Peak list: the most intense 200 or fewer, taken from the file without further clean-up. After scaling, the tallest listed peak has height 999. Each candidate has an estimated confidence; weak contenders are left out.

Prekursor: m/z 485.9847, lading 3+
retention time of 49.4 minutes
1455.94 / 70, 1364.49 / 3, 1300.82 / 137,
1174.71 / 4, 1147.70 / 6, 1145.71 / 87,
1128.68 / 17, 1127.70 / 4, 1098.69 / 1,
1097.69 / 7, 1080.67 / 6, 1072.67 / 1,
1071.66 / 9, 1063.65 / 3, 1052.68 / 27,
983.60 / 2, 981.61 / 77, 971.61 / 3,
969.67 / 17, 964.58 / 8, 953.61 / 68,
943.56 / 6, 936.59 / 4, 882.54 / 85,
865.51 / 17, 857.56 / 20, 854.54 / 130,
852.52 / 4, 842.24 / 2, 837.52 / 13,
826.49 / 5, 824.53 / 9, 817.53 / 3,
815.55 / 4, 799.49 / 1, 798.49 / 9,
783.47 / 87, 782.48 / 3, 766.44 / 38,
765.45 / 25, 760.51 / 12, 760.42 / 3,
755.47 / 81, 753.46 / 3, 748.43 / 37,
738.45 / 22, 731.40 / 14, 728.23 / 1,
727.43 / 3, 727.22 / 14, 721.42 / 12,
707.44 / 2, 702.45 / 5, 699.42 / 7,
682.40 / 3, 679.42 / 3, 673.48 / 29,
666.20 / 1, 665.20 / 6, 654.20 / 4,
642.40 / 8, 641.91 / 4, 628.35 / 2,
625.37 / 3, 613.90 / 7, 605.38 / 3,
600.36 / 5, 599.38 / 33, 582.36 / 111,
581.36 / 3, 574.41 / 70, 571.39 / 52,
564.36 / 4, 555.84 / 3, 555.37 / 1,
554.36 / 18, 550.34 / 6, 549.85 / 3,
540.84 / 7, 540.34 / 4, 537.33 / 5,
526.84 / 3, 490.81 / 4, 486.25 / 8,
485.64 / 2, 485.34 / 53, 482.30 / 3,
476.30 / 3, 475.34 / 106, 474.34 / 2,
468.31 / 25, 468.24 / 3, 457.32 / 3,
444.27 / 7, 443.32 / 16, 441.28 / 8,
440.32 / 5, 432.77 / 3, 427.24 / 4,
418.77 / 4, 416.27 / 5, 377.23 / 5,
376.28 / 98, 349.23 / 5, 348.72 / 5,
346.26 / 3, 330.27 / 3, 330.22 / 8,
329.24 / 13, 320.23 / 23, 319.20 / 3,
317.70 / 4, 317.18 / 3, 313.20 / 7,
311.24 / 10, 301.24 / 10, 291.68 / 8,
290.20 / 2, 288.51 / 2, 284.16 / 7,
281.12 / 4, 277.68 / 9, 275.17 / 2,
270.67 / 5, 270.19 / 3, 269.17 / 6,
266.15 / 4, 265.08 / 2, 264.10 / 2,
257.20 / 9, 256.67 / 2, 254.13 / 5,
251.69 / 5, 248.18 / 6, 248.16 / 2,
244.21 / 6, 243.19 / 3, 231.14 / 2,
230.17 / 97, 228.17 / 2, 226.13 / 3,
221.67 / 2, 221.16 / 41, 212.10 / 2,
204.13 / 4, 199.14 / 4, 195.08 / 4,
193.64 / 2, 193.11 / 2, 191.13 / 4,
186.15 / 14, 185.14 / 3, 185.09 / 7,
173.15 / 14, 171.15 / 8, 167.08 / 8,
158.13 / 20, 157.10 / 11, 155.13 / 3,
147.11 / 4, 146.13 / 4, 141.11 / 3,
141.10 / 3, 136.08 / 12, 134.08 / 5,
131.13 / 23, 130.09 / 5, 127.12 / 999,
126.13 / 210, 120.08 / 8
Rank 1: [TMT6plex]-VRNPSVVVK[TMT6plex] - 99%
Mods: a TMT 6/10/11-plex tag on the N-terminus and a TMT 6/10/11-plex tag on K9
Elemental formula: C60[13C]8H120N16[15N]2O16
Calculated mass: 1454.9339 Da
Error: -1.1 ppm
Share of listed intensity explained: 72%
Backbone bonds with an ion: 8 of 8
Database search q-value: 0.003
Source protein: Collagen alpha-3(VI) chain (COL6A3, P12111)
Position in protein: 1148-1156
Measured neutral mass: 1454.932 Da
Residues whose order the peaks leave open: none
Labelled peaks:
ion	m/z
reporter ion	127.12
reporter ion	126.13
a6	854.54
b3-NH3	582.36
y2	475.34
y1	376.28
tag ion	230.17
b5	783.47
b6	882.54
a5	755.47
b7	981.61
y3	574.41
parent	1455.94
a7	953.61
a3	571.39
b5-NH3	766.44
b3	599.38
y4	673.48
a8	1052.68
b5-H2O	765.45
b2-NH3	468.31
y6	857.56
b6-NH3	865.51
b1	329.24
y5	760.51
internal PS-CO	157.10
a1	301.24
b7-NH3	964.58
internal VV-CO	171.15
internal PS-H2O	167.08
b3-NH3^2	291.68
internal PSV	284.16
b8^2	540.84
internal PS	185.09
b8	1080.67
b4^2	348.72
internal VV	199.14
y8^2	564.36
internal PSV-H2O	266.15
y7	971.61
b6-H2O^2	432.77
b7-H2O^2	482.30
b8-NH3	1063.65
y8-NH3^2	555.84
internal NP	212.10

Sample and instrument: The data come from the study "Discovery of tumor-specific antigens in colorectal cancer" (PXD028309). Taxon: Homo sapiens. Sample conditions: material: colon tissue (tumor and matched normal adjacent tissue); clinical group: colorectal cancer patient; extract: MHC class I immunoprecipitation (W6/32); tmt channels: normal adjacent tissue (126) and tumor (127N). Proteolysis: trypsin. Spectra from Orbitrap Exploris 480.